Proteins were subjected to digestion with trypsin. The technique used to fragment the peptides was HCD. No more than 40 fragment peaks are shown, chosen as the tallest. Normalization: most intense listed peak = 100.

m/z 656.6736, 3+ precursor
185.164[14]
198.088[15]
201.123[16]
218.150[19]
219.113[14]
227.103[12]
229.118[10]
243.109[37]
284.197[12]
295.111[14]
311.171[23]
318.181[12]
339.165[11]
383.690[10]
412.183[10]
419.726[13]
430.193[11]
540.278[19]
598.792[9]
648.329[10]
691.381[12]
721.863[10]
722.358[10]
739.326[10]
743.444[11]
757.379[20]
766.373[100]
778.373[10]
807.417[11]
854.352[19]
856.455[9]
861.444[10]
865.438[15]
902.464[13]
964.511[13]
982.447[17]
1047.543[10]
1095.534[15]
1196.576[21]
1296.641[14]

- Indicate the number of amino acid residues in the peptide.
  Residue count: 19.

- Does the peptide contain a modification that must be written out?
  Nope.

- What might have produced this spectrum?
  GNALVAFVTLKDGYEGDAK
ID confidence: 0.99

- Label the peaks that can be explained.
  y(2)-NH3 = 201.123; y(2) = 218.150; b(3) = 243.109; internal-ALV = 284.197; internal-VAF = 318.181; b(4)-NH3 = 339.165; y(11)++ = 598.792; y(12)++ = 648.329; y(13)++ = 721.863; y(7) = 739.326; y(14)++ = 757.379; y(8) = 854.352; b(9)-NH3 = 856.455; y(9) = 982.447; y(10) = 1095.534; y(11) = 1196.576

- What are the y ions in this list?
  y2, y7, y8, y9, y10, y11, y12, y13 and y14.

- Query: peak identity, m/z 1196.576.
  The identity of the m/z 1196.576 peak is y(11): the last 11 residues (TLKDGYEGDAK), charge 1+.

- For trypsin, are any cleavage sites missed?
  It contains 1, located after K11.